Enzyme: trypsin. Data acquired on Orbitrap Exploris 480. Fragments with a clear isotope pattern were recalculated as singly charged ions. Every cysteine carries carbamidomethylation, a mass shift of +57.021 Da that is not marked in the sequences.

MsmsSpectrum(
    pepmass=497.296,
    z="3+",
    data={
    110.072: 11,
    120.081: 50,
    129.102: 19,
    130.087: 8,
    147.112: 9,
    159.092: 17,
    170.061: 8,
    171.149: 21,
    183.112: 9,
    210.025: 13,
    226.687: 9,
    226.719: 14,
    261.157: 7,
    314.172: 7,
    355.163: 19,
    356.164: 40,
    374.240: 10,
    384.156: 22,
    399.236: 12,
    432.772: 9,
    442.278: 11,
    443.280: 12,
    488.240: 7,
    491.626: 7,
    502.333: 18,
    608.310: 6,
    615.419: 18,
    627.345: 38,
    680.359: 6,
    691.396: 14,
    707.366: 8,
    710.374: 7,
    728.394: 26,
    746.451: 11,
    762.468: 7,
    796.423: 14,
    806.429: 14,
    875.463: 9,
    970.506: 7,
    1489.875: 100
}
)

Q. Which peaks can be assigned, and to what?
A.
- parent, 1489.875
- Imm-F, 120.081
- b5, 627.345
- b6, 728.394
- y1-H2O, 129.102
- y4, 502.333
- y5, 615.419
- b3, 399.236
- y3, 374.240
- y1, 147.112
- b7, 875.463
- y1-NH3, 130.087
- b5++, 314.172
- parent-NH3+++, 491.626
- y2, 261.157
- b6-H2O, 710.374

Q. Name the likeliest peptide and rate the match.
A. RIEIDTFIKLNK
Conf.: 0.99
Not ruled out: nothing close

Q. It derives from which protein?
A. Ubiquitin carboxyl-terminal hydrolase 20 (USP20, Q9Y2K6), residues 795 to 806.

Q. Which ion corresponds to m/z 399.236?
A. Ion b3 is the peak at m/z 399.236: the first 3 residues (RIE), charge 1+.